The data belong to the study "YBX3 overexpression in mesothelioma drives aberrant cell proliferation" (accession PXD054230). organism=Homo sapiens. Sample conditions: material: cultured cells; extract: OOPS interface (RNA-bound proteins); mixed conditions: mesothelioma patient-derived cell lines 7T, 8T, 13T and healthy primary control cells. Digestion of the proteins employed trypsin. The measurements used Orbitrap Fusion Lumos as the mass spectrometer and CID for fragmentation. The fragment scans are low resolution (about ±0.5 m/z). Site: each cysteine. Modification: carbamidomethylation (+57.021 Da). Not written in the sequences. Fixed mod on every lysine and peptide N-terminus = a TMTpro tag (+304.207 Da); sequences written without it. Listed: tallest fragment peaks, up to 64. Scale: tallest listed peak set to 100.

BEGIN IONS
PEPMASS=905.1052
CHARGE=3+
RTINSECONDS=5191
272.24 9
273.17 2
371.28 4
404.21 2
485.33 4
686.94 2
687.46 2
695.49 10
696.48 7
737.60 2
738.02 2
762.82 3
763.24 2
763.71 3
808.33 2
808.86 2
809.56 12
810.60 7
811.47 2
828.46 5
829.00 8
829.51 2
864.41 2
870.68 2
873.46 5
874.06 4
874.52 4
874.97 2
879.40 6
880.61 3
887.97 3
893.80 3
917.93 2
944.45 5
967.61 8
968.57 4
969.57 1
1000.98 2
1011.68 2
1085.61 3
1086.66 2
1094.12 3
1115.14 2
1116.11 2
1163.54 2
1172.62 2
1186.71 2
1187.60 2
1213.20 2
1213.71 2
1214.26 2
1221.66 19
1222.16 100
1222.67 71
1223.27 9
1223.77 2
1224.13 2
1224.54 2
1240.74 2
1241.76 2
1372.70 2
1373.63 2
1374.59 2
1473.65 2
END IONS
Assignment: VFCNMETGETCISANPLNVPR
Confidence: 0.99
Other possibilities: n/a
Protein: Collagen alpha-1(III) chain (COL3A1, P02461); Organism: Homo sapiens
Ion assignments: {"y(11)-H2O": 1222.67, "b(19)++": 1221.66, "y(7)": 809.56, "y(6)": 695.49, "y(2)": 272.24, "y(9)": 967.61, "y(7) iso1": 810.60, "y(16)++": 879.40, "y(4)": 485.33, "b(12)++": 874.06, "y(9) iso1": 968.57, "y(3)": 371.28, "b(6)": 1085.61, "b(9)": 1372.70, "b(10)++": 737.60, "b(7)": 1186.71, "b(9) iso1": 1373.63, "y(11)": 1240.74, "y(11) iso1": 1241.76, "b(7) iso1": 1187.60, "b(6) iso1": 1086.66}